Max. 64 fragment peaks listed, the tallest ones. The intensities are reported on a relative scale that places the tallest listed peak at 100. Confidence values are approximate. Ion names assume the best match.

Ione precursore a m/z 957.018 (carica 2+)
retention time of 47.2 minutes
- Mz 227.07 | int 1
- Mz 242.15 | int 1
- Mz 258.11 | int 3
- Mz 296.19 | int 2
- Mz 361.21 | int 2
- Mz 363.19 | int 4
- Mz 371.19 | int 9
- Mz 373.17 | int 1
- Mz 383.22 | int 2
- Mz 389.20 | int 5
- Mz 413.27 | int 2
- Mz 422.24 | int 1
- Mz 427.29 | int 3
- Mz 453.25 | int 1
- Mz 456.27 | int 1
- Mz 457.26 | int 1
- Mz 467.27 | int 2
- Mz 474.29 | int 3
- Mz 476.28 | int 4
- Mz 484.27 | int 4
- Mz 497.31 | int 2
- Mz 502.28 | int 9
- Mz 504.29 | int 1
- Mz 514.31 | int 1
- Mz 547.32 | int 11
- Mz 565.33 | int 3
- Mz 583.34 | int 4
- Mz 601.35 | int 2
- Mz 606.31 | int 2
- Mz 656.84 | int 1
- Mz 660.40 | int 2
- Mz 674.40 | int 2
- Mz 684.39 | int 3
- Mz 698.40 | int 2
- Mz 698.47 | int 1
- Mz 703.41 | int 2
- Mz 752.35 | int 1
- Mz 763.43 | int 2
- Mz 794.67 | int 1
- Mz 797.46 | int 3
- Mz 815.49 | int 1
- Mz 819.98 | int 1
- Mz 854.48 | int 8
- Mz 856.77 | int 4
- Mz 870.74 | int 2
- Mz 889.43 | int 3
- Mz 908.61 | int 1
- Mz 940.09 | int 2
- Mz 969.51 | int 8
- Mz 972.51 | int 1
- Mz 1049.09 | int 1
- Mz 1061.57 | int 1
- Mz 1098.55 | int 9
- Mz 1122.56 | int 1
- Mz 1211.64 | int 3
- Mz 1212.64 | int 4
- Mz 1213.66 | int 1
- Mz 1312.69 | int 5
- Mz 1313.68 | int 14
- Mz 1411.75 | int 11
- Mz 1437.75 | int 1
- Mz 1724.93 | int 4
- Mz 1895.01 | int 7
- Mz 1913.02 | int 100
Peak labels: 1913.02 [precursor], 1411.75 [y13], 547.32 [y5], 371.19 [b4-H2O], 502.28 [b5], 1098.55 [y10], 854.48 [y8], 969.51 [y9], 1312.69 [y12], 389.20 [b4], 484.27 [b5-H2O], 583.34 [b6-H2O], 363.19 [y3], 1724.93 [y16], 476.28 [y4], 1212.64 [y11 M+1], 684.39 [b7-H2O], 258.11 [b3-H2O], 797.46 [y7], 1211.64 [y11], 427.29 [LLVT internal], 474.29 [a5], 606.31 [y11++], 601.35 [b6], 660.40 [y6], 413.27 [SLLV internal], 361.21 [a4], 815.49 [b8], 1437.75 [b14], 656.84 [y12++]
Possible sequences:
- TSSLLVTLEDGHIALSTR (confidence 0.99)
Modifications: none
Calculated mass: 1912.0266 Da
Share of listed intensity explained: 76%
Protein: Laminin subunit alpha-3 (Lama3, Q61789)
Position in protein: 2809-2826
Taxon: Mus musculus
Measured neutral mass: 1912.021 Da

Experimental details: Organism of origin: Mus musculus. The sample: strain: C57BL/6; material: lung; extract: extracellular matrix. Protease for the digest: trypsin. The instrument used was Q Exactive HF.